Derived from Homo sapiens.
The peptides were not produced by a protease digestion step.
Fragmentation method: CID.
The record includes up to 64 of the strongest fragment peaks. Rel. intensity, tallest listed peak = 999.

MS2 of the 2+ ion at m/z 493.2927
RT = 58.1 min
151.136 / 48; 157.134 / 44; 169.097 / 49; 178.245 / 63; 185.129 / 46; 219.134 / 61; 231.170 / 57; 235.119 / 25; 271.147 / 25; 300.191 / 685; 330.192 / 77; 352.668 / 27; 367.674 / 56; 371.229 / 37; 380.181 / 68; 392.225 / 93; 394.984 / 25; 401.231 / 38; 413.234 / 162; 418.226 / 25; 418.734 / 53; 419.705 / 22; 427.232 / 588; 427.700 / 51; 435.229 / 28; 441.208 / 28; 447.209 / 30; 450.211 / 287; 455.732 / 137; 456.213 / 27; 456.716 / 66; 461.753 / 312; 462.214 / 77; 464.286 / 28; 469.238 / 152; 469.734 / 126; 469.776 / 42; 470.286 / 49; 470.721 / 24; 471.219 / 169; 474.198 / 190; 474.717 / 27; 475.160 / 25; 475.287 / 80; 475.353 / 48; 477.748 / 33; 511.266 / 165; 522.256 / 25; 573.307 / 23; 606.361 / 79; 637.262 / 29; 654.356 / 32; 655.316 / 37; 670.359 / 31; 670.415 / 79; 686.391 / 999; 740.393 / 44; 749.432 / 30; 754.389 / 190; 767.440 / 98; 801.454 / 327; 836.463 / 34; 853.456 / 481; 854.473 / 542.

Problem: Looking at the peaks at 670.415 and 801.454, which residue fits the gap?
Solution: Taking the difference yields 131.039, in agreement with methionine (M), residue mass 131.040.

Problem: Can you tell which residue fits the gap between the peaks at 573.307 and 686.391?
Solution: Delta = 113.084; match: leucine or isoleucine (L/I) (residue mass 113.084).

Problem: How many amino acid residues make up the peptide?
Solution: 9 residues long.

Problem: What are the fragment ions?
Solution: 157.134 -> a2+; 169.097 -> PA internal; 185.129 -> b2+; 300.191 -> y3+; 371.229 -> KEI internal; 392.225 -> b7++; 401.231 -> y7++; 418.734 -> b8-H2O++; 573.307 -> b5+; 670.415 -> y6+; 686.391 -> b6+; 801.454 -> y7+; 836.463 -> b8-H2O+; 854.473 -> b8+

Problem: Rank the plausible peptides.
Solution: ALMKEIPAL
Estimated confidence: confident
Alternative assignments: none

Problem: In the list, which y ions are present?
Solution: y3, y6 and y7.

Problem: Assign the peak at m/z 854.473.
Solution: m/z 854.473 is due to b8+, that is, the first 8 residues (ALMKEIPA), charge 1+.

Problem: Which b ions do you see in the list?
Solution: b2, b5, b6, b7 and b8.